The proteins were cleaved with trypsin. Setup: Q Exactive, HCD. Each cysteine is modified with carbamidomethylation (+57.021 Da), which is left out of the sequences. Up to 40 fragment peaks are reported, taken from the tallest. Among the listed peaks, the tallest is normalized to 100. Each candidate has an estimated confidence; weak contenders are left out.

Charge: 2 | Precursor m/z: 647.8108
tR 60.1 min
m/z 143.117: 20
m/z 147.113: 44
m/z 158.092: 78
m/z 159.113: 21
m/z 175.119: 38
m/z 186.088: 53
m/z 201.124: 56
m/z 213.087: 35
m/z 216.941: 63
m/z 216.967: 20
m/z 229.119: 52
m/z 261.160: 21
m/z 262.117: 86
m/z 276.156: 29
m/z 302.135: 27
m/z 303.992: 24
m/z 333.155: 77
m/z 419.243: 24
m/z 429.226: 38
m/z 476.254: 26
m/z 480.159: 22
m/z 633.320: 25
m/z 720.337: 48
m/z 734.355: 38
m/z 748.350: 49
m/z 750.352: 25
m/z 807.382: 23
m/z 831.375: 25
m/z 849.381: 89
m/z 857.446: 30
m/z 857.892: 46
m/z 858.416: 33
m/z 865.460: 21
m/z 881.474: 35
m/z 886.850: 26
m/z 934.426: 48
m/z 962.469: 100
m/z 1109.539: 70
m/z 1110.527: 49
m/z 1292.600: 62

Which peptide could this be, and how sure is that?
NAFLESELDEK
Conf.: 99%

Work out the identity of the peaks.
m/z 962.47: y8
m/z 849.38: y7
m/z 158.09: a2
m/z 333.16: b3
m/z 1109.54: y9
m/z 186.09: b2
m/z 720.34: y6
m/z 147.11: y1
m/z 276.16: y2
m/z 831.38: y7-H2O

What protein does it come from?
NudE neurodevelopment protein 1 (NDE1, A0AAA9S2C8), residues 149 to 159; it is shared, with other genes numbering 1.

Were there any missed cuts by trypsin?
Zero.